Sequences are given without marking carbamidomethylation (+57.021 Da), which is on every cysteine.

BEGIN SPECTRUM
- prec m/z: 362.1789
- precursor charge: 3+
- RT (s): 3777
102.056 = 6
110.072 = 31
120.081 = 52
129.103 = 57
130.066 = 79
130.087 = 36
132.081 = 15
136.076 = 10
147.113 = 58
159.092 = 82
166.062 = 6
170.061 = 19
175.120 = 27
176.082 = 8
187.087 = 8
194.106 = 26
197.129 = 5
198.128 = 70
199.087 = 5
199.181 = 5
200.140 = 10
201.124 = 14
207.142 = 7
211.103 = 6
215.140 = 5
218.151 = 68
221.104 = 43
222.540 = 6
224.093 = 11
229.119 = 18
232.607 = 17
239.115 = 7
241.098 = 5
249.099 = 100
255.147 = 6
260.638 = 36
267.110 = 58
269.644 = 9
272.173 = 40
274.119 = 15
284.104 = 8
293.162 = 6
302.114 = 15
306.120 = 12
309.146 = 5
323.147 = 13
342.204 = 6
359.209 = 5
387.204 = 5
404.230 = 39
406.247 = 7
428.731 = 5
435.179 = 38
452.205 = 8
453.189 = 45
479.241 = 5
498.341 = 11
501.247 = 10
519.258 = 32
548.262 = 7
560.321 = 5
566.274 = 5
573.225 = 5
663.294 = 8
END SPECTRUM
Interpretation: EHWLDWAK [99%]
Elemental formula: C52H69N13O13
Mass error: +1.0 ppm
Bonds covered: 6 of 7
Stretches of unproven order: E1-H2
Peak labels:
147.113: y1
218.151: y2
404.230: y3
519.258: y4
267.110: b2
453.189: b3
566.274: b4
129.103: y1-H2O
130.087: y1-NH3
200.140: y2-H2O
201.124: y2-NH3
387.204: y3-NH3
194.106: y3-NH3++
501.247: y4-H2O
249.099: b2-H2O
435.179: b3-H2O
548.262: b4-H2O
663.294: b5-H2O
102.056: a1
239.115: a2
229.119: int LD
274.119: int DW-CO
302.114: int DW
110.072: imm H
159.092: imm W

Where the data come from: Taxon: Homo sapiens. Digestion of the proteins employed trypsin. Fragmented by HCD.